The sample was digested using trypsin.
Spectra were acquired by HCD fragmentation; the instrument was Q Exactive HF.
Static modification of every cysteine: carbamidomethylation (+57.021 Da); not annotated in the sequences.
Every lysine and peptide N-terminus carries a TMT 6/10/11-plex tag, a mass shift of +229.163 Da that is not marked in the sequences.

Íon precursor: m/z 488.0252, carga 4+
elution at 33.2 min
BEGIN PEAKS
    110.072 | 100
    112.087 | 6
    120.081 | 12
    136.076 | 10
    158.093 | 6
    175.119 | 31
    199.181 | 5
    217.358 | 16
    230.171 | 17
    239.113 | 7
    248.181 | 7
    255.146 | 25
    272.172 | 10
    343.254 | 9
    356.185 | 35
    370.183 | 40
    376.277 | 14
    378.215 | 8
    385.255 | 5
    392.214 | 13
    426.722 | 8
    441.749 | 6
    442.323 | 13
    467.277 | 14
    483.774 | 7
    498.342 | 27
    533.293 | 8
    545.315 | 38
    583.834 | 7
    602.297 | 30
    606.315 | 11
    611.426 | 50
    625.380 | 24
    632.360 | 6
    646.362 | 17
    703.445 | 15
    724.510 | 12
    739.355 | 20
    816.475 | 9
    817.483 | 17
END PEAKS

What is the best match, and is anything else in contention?
SLDTHVTNNLHSIIR
Confidence: 0.99
Also possible: none

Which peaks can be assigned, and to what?
y1 +R	175.12
y5	625.38
y8^2 +NNL	483.77
y10^2 +VT	583.83
b3 +SLD	545.32
b4 +T	646.36
b5^2 +H	392.21
b6^2 +V	441.75
b9^2 +TNN	606.32
y1-NH3	158.09
H immonium	110.07
R-NH3 immonium	112.09
intact tag	230.17
Likely also present: EQDHIIIIPR (3+), giving y2 272.17, y3 385.26, y4 498.34, b3 602.30, y5 611.43, y6 724.51, b4 739.36